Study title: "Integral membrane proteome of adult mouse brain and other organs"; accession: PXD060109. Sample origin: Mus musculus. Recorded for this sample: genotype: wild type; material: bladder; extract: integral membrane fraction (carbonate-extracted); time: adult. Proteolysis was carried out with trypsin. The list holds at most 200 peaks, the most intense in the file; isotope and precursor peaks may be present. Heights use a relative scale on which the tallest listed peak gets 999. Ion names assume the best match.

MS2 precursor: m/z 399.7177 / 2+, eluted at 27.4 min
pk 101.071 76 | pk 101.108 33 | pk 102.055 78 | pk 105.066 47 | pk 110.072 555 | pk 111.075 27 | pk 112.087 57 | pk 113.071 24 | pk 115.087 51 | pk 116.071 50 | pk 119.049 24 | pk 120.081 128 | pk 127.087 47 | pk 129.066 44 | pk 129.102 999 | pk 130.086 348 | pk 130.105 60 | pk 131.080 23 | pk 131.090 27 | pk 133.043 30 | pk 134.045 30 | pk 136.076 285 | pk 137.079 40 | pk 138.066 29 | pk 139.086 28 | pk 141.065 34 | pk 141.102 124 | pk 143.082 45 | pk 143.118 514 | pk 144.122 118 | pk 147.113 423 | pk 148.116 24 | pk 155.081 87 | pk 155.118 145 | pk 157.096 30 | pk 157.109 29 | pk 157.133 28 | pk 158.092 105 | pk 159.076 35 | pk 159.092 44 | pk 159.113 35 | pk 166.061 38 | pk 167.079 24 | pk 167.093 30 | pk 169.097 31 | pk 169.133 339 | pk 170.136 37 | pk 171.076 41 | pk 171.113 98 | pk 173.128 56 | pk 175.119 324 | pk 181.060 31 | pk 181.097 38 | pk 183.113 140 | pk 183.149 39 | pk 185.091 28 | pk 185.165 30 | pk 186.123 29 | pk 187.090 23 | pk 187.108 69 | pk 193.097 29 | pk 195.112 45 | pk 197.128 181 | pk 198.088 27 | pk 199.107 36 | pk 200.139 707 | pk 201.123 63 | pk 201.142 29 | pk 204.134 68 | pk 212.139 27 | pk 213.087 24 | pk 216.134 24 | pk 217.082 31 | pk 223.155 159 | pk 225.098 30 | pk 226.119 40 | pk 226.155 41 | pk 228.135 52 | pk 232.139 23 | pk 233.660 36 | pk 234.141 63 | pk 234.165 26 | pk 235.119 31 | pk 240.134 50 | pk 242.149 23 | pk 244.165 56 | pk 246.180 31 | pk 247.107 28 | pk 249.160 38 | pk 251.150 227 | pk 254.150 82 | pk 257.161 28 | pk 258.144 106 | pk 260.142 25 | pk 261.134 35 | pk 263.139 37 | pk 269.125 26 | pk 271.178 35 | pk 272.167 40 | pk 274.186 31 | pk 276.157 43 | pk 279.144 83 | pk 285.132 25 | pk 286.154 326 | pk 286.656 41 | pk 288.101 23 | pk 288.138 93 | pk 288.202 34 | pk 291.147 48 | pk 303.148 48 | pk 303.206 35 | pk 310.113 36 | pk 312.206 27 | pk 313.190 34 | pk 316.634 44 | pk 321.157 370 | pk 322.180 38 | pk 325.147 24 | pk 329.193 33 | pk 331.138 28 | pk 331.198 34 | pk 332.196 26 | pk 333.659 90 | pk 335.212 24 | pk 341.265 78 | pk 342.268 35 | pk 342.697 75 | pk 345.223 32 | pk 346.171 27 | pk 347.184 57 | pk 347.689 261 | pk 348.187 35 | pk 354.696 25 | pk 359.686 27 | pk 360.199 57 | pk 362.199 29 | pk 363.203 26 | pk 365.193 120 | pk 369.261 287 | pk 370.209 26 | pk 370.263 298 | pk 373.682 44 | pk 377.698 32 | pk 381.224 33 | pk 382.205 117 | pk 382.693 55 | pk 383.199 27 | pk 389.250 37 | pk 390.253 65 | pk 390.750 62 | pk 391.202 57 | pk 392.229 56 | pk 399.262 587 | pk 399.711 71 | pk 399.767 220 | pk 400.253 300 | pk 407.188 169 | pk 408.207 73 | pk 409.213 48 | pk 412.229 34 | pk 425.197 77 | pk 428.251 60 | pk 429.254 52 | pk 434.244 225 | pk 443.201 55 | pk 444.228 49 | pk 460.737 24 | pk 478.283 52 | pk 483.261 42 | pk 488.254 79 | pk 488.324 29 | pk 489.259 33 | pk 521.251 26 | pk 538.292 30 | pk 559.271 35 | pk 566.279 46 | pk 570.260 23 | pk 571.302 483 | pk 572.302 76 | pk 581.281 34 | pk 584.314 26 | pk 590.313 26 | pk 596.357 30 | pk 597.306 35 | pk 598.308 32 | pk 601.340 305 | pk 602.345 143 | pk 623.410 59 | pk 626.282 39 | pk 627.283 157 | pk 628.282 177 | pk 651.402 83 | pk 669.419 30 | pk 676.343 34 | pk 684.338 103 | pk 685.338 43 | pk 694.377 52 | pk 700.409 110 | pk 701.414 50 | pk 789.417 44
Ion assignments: y1 +K (147.113); y2 +C[Propionamide] (321.157); y3 +L (434.244); y4 +H (571.302); y4^2 (286.154); b2 +GI (171.113); b3 +G (228.135); b4 +H (365.193); b5 +L (478.283); y1-H2O (129.102); y1-NH3 (130.086); y2-H2O (303.148); b4-H2O (347.184); a2 (143.118); a3 (200.139); parent-NH3^2 (391.202); HLC[Propionamide] internal (425.197); immonium K (101.108); immonium H (110.072); immonium H isotope (111.075); y1-H2O isotope (130.105); y1-NH3 isotope (131.090); a2 isotope (144.122); y1 isotope (148.116); a3 isotope (201.142); y4^2 isotope (286.656); y4 isotope (572.302)
Ranking:
1) GIGHLC[Propionamide]K (60%)